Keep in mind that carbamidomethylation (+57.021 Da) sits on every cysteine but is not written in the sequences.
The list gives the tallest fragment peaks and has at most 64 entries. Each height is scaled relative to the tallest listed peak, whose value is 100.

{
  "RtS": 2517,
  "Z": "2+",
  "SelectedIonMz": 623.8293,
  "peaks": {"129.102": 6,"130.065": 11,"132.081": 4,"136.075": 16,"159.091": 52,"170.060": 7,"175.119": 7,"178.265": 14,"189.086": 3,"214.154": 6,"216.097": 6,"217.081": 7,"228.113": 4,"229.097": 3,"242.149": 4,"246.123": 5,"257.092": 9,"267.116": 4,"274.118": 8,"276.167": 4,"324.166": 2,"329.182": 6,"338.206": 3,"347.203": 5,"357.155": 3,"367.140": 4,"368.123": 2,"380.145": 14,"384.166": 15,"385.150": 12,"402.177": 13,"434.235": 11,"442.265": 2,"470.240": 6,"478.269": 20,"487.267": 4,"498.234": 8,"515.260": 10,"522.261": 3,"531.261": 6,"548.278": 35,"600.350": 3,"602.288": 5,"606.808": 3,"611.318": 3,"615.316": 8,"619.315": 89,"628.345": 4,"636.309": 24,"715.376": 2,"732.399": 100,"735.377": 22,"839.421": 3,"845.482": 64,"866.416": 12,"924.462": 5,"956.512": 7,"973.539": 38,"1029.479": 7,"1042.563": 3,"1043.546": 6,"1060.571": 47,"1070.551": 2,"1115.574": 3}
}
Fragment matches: 159.09 Imm-W, 175.12 y1, 214.15 int(QL-CO), 216.10 int(SQ), 242.15 int(QL), 246.12 a2, 274.12 b2, 276.17 y2, 329.18 int(SQL), 347.20 y3, 384.17 b3-H2O, 385.15 b3-NH3, 402.18 b3, 434.24 y4, 442.27 int(SQLL), 478.27 y9-H2O^2, 487.27 a4, 498.23 b4-NH3, 515.26 b4, 548.28 y5, 600.35 a5, 602.29 y6-NH3, 611.32 b5-NH3, 615.32 precursor-NH3^2, 619.32 y6, 628.35 b5, 715.38 y7-NH3, 732.40 y7, 845.48 y8, 956.51 y9-NH3, 973.54 y9, 1042.56 y10-H2O, 1043.55 y10-NH3, 1060.57 y10
Sequence: WSQLLANSATR
Confidence in the match: 0.99
Not ruled out: -
Mods: none | Calculated monoisotopic mass: 1245.6466 Da | Mass error: -2.0 ppm | Matched intensity: 74% | Cleavages seen: 10 of 10 | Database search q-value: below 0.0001 | Residues whose order the peaks leave open: none
Apparently also in the isolation window: TDYMVGSYGPR (2+), giving 217.08 b2, 380.15 b3, 636.31 y6, 735.38 y7, 866.42 y8, 1029.48 y9

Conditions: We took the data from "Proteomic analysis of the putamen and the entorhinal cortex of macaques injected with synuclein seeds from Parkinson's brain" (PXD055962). Recorded for this sample: organism: Papio (baboon). Protease for the digest: trypsin. These are HCD spectra acquired on Orbitrap Fusion Lumos.